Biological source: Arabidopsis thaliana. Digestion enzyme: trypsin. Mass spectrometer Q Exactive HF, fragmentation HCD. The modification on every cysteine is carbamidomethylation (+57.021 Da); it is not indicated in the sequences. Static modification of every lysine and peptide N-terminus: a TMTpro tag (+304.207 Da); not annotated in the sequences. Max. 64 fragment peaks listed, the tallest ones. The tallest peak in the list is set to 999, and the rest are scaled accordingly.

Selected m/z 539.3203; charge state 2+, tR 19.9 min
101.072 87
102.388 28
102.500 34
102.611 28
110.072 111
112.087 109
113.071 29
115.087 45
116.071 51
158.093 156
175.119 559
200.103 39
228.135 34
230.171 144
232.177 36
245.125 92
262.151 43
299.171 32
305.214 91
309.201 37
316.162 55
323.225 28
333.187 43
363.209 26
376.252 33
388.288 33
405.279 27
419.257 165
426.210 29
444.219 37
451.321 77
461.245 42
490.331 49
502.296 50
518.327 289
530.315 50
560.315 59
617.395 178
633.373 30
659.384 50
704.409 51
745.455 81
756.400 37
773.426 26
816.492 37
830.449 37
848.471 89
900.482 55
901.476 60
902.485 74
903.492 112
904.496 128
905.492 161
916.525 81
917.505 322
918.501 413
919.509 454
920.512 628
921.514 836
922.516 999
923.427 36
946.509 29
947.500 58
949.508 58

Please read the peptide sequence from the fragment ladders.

The precursor appears at m/z 539.3203 with charge 2+; its neutral mass is 1076.626 Da.

y series (read from the C-terminus; start 19.018, water plus a proton):
y1 175.119: +156.101 = R
y2 262.151: +87.032 = S
y3 333.187: +71.036 = A
y4 461.245: +128.058 = Q
y5 560.315: +99.070 = V
y6 659.384: +99.069 = V
End of the y ladder to MH+: 418.25 = N with the terminal +304.21

Take a proton (1.007) as the start and read the b series from the N-terminus:
b1 419.257: +418.250 = N with the terminal +304.21
b2 518.327: +99.070 = V
b3 617.395: +99.068 = V
b4 745.455: +128.060 = Q
b5 816.492: +71.037 = A
MH+ less water exceeds the last b ion by 243.13, corresponding to a gap (could be R + S, in either order)

The matched sequence, NVVQASR, has a theoretical mass of 1076.626 Da.

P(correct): 0.99
Fragment assignments:
y(1)+	175.119
y(2)+	262.151
y(3)+	333.187
y(4)+	461.245
y(5)+	560.315
y(6)+	659.384
b(1)+	419.257
b(2)+	518.327
b(3)+	617.395
b(4)+	745.455
b(5)+	816.492
y(1)-NH3+	158.093
y(2)-NH3+	245.125
y(3)-NH3+	316.162
y(4)-NH3+	444.219
a(2)+	490.331
precursor-H2O++	530.315
int. VQA	299.171
Imm-Q	101.072
Imm-R-NH3	112.087
cleaved tag	305.214